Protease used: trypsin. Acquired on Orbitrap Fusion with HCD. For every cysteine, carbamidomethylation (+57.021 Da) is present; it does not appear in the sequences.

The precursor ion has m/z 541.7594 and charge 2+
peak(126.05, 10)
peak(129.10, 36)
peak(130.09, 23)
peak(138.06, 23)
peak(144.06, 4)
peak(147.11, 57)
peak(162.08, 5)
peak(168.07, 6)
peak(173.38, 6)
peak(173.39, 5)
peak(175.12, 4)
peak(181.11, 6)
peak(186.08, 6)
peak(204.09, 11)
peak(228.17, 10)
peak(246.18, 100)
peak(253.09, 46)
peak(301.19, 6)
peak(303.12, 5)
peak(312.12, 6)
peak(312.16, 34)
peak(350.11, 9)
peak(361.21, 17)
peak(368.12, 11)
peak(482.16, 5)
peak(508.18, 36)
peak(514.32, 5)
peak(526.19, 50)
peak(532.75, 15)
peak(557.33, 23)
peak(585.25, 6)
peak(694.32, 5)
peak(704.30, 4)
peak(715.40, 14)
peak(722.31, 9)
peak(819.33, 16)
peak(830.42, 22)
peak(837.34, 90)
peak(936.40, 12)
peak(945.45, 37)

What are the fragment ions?
147.11 = y1, 246.18 = y2, 361.21 = y3, 557.33 = y5, 715.40 = y7, 830.42 = y8, 945.45 = y9, 253.09 = b2, 368.12 = b3, 526.19 = b5, 312.12 = b6 2+, 722.31 = b7, 837.34 = b8, 936.40 = b9, 129.10 = y1-H2O, 130.09 = y1-NH3, 228.17 = y2-H2O, 350.11 = b3-H2O, 508.18 = b5-H2O, 303.12 = b6-H2O 2+, 704.30 = b7-H2O, 819.33 = b8-H2O, 694.32 = a7, 532.75 = precursor-H2O 2+, 312.16 = int(PVD)

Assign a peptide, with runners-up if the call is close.
HDDGTPVDVK - 0.99

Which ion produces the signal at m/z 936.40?
For m/z 936.40, the assignment is b9: the first 9 residues (HDDGTPVDV), charge 1+.